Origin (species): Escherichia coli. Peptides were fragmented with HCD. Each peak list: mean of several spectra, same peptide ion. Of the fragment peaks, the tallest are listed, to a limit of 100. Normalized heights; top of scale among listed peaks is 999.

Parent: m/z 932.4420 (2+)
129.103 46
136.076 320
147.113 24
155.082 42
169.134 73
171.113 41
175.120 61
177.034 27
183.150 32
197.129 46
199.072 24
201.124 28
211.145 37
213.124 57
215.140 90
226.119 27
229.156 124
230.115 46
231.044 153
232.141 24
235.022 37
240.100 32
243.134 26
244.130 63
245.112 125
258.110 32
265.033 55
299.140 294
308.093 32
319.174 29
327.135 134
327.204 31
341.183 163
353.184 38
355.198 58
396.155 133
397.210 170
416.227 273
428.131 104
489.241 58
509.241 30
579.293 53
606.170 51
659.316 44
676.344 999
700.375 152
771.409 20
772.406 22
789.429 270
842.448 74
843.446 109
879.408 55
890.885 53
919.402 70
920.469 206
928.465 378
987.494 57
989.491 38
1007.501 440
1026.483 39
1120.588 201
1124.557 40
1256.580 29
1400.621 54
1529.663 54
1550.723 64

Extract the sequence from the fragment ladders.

Precursor m/z 932.4420, charge 2+, neutral mass 1862.869 Da.

Take water plus a proton (19.018) as the start and read the y series from the C-terminus:
y1 175.120: +156.102 = R
y2 232.141: +57.021 = G
y3 319.174: +87.033 = S
y4 416.227: +97.053 = P
y5 579.293: +163.066 = Y
y6 676.344: +97.051 = P
y7 789.429: +113.085 = L/I
y8 920.469: +131.040 = M
y9 1007.501: +87.032 = S
y10 1120.588: +113.087 = L/I
Going from the last y ion to the whole peptide (MH+): 743.29 = residues not identified by this step

Reading, N- to C-terminus: {743.29}LSMLPYPSGR (unresolved stretches are given as masses). Any L could be I.

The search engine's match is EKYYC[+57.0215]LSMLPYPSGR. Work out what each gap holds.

EKYYC[+57.0215] weighs 743.295, for the gap of 743.29.
Its calculated mass is 1862.870 Da, and the precursor gives 1862.869.

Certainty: 85%
Competing matches: KEYYC[+57.0215]LSMLPYPSGR (prob. 15%)
Marked peaks under the best match: Y immonium = 136.076; y1 = 175.120; internal-LP-CO = 183.150; internal-LS = 201.124; internal-LP = 211.145; y2 = 232.141; internal-YY-CO = 299.140; y3 = 319.174; internal-YY = 327.135; y4 = 416.227; y5 = 579.293; y6-NH3 = 659.316; y6 = 676.344; y7-NH3 = 772.406; y7 = 789.429; y8 = 920.469; y9-H2O = 989.491; y9 = 1007.501; y10 = 1120.588